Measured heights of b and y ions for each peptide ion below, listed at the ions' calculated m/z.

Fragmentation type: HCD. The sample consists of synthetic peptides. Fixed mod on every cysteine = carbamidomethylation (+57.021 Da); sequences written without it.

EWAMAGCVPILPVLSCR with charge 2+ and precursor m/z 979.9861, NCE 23
316.13	2	b_2
335.15	2	y_2
387.17	8	b_3
422.18	7	y_3
518.21	6	b_4
535.27	5	y_4
589.24	11	b_5
646.27	5	b_6
721.39	1	y_13²⁺
731.39	40	y_6
786.91	5	y_14²⁺
806.30	9	b_7
822.43	7	y_15²⁺
844.47	13	y_7
905.36	46	b_8
957.55	1	y_8
1054.61	100	y_9
1115.50	5	b_10
1153.68	11	y_10
1228.59	12	b_11
1313.71	6	y_11
1370.73	17	y_12
1441.77	8	y_13
1537.79	1	b_14
1572.81	1	y_14

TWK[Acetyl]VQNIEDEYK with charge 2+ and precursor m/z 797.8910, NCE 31
147.11	12	y_1
288.13	43	b_2
310.18	26	y_2
439.22	13	y_3
458.24	78	b_3
554.25	30	y_4
557.31	9	b_4
654.33	6	y_10²⁺
683.29	35	y_5
747.37	2	y_11²⁺
796.37	21	y_6
799.41	1	b_6
910.42	45	y_7
912.49	3	b_7
1038.47	57	y_8
1137.54	100	y_9
1307.65	69	y_10

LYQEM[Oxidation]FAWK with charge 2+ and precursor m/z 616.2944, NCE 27
147.11	38	y_1
277.15	28	b_2
404.23	21	y_3
405.21	16	b_3
478.22	13	y_7²⁺
559.75	27	y_8²⁺
827.38	42	y_6
955.43	100	y_7
1118.50	30	y_8

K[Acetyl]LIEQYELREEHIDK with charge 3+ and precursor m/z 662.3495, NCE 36
147.11	38	y_1
262.14	86	y_2
284.20	75	b_2
375.22	33	y_3
397.28	25	b_3
512.28	20	y_4
520.28	11	y_8²⁺
641.33	9	y_5
666.33	18	y_10²⁺
730.36	32	y_11²⁺
737.38	2	b_11²⁺
770.37	5	y_6
794.88	60	y_12²⁺
851.43	100	y_13²⁺
907.97	29	y_14²⁺
926.47	9	y_7
1039.55	13	y_8
1168.60	16	y_9
1331.66	20	y_10
1459.72	8	y_11
1473.76	4	b_11
1588.76	4	y_12

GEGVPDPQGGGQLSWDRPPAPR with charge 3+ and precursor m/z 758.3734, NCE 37
175.12	12	y_1
187.07	20	b_2
244.09	28	b_3
272.17	4	y_2
343.16	3	b_4
347.21	6	y_6²⁺
537.31	24	y_5
541.28	4	y_9²⁺
597.82	4	y_10²⁺
690.36	3	y_12²⁺
693.42	18	y_6
718.87	6	y_13²⁺
747.38	32	y_14²⁺
811.41	11	y_15²⁺
859.94	100	y_16²⁺
965.98	11	y_18²⁺

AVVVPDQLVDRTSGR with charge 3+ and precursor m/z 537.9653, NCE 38
171.11	68	b_2
175.12	9	y_1
232.14	2	y_2
270.18	40	b_3
288.66	18	y_5²⁺
319.17	3	y_3
346.18	1	y_6²⁺
369.25	1	b_4
395.71	3	y_7²⁺
420.22	9	y_4
452.25	5	y_8²⁺
516.28	63	y_9²⁺
573.80	15	y_10²⁺
576.32	9	y_5
622.32	100	y_11²⁺
671.86	21	y_12²⁺
721.39	22	y_13²⁺

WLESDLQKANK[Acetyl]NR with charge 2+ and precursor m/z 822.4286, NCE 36
175.12	17	y_1
289.16	9	y_2
300.17	37	b_2
429.21	5	b_3
459.27	7	y_3
507.30	11	y_8²⁺
573.31	35	y_4
608.33	22	y_10²⁺
631.27	6	b_5
644.35	100	y_5
672.85	14	y_11²⁺
729.39	17	y_12²⁺
772.44	77	y_6
900.50	59	y_7
1013.59	55	y_8
1128.61	30	y_9
1215.64	52	y_10
1344.69	69	y_11
1457.77	5	y_12

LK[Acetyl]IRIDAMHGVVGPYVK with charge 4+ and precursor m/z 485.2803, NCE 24
147.11	13	y_1
284.20	16	b_2
331.70	6	y_6²⁺
374.21	11	b_9³⁺
393.22	28	b_10³⁺
426.24	24	b_11³⁺
459.27	3	b_12³⁺
478.27	7	y_9²⁺
552.31	100	y_15³⁺
563.32	21	y_5
589.33	35	b_10²⁺
609.01	92	y_16³⁺
638.86	18	b_11²⁺
662.39	32	y_6
716.91	34	b_13²⁺
818.48	6	y_8
846.97	18	b_15²⁺
983.57	6	b_8

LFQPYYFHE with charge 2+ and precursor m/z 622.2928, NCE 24
261.16	20	b_2
285.12	8	y_2
379.66	3	y_5²⁺
389.22	21	b_3
428.19	2	y_6²⁺
432.19	10	y_3
492.22	5	y_7²⁺
595.25	7	y_4
758.31	5	y_5
855.37	100	y_6
983.43	7	y_7
1130.49	2	y_8

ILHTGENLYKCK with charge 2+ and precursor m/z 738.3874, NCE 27
147.11	3	y_1
307.14	19	y_2
364.23	22	b_3
435.24	5	y_3
465.28	5	b_4
625.30	100	y_10²⁺
665.33	3	b_11²⁺
681.85	21	y_11²⁺
878.47	4	b_8
1011.49	20	y_8
1041.54	5	b_9
1112.54	25	y_9
1169.63	4	b_10
1249.60	6	y_10

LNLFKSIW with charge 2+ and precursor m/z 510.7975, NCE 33
205.10	55	y_1
228.13	100	b_2
318.18	6	y_2
341.22	16	b_3
397.23	2	y_6²⁺
405.21	2	y_3
488.29	5	b_4
533.31	34	y_4
616.38	2	b_5
680.38	43	y_5
703.41	17	b_6
793.46	31	y_6
816.50	4	b_7
907.50	16	y_7

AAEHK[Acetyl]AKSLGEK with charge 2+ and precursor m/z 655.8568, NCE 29
143.08	4	b_2
147.11	27	y_1
276.16	8	y_2
333.18	29	y_3
409.18	21	b_4
446.26	6	y_4
518.28	4	b_10²⁺
520.30	100	y_9²⁺
533.29	21	y_5
579.29	38	b_5
582.80	28	b_11²⁺
584.82	44	y_10²⁺
620.34	18	y_11²⁺
650.33	34	b_6
661.39	16	y_6
732.43	48	y_7
778.42	8	b_7
902.53	35	y_8
978.54	12	b_9
1035.56	18	b_10
1039.59	19	y_9
1164.60	16	b_11

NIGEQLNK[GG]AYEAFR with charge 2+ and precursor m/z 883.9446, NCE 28
175.12	19	y_1
228.13	50	b_2
285.16	13	b_3
322.19	21	y_2
393.22	33	y_3
414.20	16	b_4
522.27	42	y_4
542.26	21	b_5
556.78	3	y_8²⁺
613.32	4	y_9²⁺
655.34	18	b_6
677.35	12	y_10²⁺
685.33	64	y_5
741.87	13	y_11²⁺
756.37	81	y_6
769.38	5	b_7
770.38	83	y_12²⁺
826.92	61	y_13²⁺
998.51	44	y_7
1011.52	13	b_8
1082.56	9	b_9
1112.55	100	y_8
1225.63	61	y_9
1245.62	5	b_10
1353.69	42	y_10
1374.66	4	b_11
1445.70	3	b_12
1482.73	12	y_11
1539.76	53	y_12
1592.77	3	b_13